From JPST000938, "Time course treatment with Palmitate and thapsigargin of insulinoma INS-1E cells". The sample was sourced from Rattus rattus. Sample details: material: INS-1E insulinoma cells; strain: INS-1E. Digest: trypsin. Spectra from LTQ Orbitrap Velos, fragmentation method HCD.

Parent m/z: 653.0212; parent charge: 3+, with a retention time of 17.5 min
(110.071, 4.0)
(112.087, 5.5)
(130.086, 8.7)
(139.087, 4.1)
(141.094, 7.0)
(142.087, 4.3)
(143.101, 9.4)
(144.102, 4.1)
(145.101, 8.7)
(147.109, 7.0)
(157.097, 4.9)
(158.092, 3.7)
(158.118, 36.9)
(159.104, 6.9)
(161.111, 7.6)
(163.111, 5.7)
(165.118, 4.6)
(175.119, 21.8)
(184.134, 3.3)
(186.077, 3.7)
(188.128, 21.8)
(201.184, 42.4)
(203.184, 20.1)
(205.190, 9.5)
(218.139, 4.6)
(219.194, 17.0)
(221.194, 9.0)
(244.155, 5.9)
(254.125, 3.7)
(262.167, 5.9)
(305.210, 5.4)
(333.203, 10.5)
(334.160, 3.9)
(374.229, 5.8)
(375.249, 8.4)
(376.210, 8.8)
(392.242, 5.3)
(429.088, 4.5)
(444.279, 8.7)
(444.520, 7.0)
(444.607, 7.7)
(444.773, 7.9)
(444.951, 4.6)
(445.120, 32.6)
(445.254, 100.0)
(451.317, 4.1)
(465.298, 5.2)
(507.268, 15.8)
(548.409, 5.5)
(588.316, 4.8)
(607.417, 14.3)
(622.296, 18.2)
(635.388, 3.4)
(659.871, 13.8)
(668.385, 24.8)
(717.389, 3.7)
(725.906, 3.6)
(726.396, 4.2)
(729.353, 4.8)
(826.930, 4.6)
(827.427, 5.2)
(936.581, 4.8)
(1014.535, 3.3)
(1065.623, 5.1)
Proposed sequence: (+304.21)-SDDNRESLEK(+304.21)R
Estimated confidence: high, 99%
Mods: an iTRAQ 8-plex tag on the N-terminus and an iTRAQ 8-plex tag on K10; Formula: C66[13C]14H137N25[15N]2O29; Calculated monoisotopic mass: 1956.0486 Da; Precursor error: -3.5 ppm; Matched intensity: 22%; Cleavages seen: 7 of 10; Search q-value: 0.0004; Residues whose order the peaks leave open: N4-R5, S7-E9
Identified fragments: y8^2 668.385 | y1 175.119 | b3 622.296 | b2 507.268 | y2 607.417 | y8-NH3^2 659.871 | immonium R-NH3 112.087 | intact tag 305.210 | b1 392.242 | y6 1065.623 | y5 936.581 | y9^2 iso1 726.396 | y1-NH3 158.092 | y9-NH3^2 717.389 | y9^2 725.906